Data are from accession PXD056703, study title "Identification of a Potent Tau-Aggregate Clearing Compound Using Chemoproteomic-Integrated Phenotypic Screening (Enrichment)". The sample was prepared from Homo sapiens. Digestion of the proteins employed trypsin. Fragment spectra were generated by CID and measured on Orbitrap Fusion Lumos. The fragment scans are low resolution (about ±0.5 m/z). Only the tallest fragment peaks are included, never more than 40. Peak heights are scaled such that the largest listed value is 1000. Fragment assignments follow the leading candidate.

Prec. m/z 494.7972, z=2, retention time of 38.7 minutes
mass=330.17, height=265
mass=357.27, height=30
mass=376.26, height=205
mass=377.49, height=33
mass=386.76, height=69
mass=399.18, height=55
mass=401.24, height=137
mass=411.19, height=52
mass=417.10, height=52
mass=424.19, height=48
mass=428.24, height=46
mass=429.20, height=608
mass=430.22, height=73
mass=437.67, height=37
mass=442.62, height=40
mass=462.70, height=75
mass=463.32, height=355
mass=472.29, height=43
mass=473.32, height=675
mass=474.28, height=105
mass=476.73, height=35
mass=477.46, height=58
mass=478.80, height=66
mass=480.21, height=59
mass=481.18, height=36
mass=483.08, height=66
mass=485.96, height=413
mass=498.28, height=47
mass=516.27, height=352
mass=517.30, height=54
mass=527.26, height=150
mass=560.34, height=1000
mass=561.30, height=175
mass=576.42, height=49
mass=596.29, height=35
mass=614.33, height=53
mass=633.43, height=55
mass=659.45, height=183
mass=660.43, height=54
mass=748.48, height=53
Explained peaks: y1+ +K(+229.16) 376.26, y2+ +P 473.32, y3+ +S 560.34, y4+ +V 659.45, y5++ +L 386.76, b3+ +TDL 330.17, b4+ +V 429.20, b5+ +S 516.27, b4-H2O+ 411.19, b5-H2O+ 498.28, a4+ 401.24, parent-H2O++ 485.96, b4+ M+1 430.22, y2+ M+1 474.28, b5+ M+1 517.30, y3+ M+1 561.30, y4+ M+1 660.43
Best candidate: TDLVSPK(+229.16) (very high, 99%)
PTMs: a TMT 6/10/11-plex tag on K7; Chemical formula: C41[13C]4H78N9[15N]O14; Monoisotopic mass: 987.5804 Da; Error: -0.5 ppm; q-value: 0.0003; Source protein: Sphingomyelin phosphodiesterase 4 (SMPD4, Q9NXE4); Location: 494-500; Neutral mass: 987.580 Da; Residues whose order the peaks leave open: T1-D2